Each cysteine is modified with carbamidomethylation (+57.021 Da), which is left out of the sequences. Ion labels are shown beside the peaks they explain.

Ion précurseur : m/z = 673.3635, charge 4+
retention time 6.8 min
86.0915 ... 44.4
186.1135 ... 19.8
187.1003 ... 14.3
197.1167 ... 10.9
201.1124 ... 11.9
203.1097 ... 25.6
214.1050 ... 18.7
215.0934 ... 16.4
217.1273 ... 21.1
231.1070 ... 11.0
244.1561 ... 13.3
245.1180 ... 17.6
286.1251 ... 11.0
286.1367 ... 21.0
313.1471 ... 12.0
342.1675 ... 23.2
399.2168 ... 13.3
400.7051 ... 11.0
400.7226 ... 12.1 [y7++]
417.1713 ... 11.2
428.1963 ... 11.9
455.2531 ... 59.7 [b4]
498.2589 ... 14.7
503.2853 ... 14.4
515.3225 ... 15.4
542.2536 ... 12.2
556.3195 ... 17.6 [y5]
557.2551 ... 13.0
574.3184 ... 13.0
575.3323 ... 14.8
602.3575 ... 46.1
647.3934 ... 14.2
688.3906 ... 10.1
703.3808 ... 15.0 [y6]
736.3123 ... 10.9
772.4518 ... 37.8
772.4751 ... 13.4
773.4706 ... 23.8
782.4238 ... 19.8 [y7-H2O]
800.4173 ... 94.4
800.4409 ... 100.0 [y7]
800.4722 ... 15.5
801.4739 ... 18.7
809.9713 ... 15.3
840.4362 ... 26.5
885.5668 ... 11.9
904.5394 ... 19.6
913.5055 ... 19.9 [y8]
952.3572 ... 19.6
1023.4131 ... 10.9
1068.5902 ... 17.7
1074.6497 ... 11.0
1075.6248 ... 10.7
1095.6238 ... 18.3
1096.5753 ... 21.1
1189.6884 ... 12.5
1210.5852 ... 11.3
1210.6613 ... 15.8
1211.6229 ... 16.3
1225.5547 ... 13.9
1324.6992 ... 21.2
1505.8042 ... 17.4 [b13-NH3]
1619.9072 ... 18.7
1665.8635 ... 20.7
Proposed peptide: NVQIDPLFRPNDIAAIIPFTPNPK (60%)
Measured neutral mass: 2689.425 Da

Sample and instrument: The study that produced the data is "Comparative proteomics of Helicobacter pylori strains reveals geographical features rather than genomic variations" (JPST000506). Sample details: organism: Helicobacter pylori. Proteins were digested with trypsin.